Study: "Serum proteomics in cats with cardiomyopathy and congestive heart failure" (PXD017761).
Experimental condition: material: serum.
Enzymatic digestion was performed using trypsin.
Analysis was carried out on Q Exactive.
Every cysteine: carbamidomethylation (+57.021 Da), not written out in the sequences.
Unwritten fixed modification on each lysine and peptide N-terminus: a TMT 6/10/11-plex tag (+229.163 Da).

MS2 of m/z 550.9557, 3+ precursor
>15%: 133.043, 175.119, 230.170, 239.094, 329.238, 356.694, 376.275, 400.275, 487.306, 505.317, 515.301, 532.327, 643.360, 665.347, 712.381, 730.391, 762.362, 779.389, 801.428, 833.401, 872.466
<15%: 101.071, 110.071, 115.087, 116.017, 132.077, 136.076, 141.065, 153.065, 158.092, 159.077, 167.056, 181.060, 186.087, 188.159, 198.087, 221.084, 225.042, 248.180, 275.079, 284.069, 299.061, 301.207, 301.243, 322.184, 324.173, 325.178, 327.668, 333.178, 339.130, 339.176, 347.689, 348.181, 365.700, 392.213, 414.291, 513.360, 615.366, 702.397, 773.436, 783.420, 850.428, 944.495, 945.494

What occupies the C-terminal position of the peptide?
K, that is, lysine.

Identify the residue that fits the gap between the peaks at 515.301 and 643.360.
For a gap of 128.059, the match is glutamine (Q), with residue mass 128.059.

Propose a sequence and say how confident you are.
VADQSAANCEK
Match confidence: firm
Alternative assignments: -

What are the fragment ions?
101.07 → immonium Q
133.04 → immonium C(cam)
141.07 → internal SA-H2O
158.09 → internal AN-CO
159.08 → internal SA
186.09 → internal AN
230.17 → tag ion
275.08 → internal NC
301.24 → a1
324.17 → y3-H2O^2
329.24 → b1
333.18 → y3^2
376.28 → y1
400.28 → b2
487.31 → a3
505.32 → y2
515.30 → b3
615.37 → a4
643.36 → b4
665.35 → y3
702.40 → a5
712.38 → b5-H2O
730.39 → b5
762.36 → y4-NH3
773.44 → a6
779.39 → y4
783.42 → b6-H2O
801.43 → b6
833.40 → y5-NH3
850.43 → y5
872.47 → b7